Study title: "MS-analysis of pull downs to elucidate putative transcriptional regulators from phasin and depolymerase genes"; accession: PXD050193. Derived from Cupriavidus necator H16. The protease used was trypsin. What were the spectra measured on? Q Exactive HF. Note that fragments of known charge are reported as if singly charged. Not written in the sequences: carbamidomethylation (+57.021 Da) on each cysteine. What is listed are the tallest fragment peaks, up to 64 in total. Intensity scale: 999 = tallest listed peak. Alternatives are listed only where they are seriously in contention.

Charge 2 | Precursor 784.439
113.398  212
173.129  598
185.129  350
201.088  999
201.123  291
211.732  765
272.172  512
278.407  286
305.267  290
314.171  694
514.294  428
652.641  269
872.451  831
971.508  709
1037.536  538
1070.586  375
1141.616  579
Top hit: EALLAVVGSVDELPR
Confidence: 99%
PTMs: none; Monoisotopic mass: 1566.8617 Da; Matched intensity: 63%; Cleavages seen: 8 of 14; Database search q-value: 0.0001; Neutral mass: 1566.863 Da; Order not fixed by the main ion series: E1-A2, G8-D11, E12-L13, P14-R15
Peak assignments: {"272.172": "y2", "514.294": "y4", "872.451": "y8", "971.508": "y9", "1070.586": "y10", "1141.616": "y11", "201.088": "b2", "314.171": "b3", "185.129": "int(AL)"}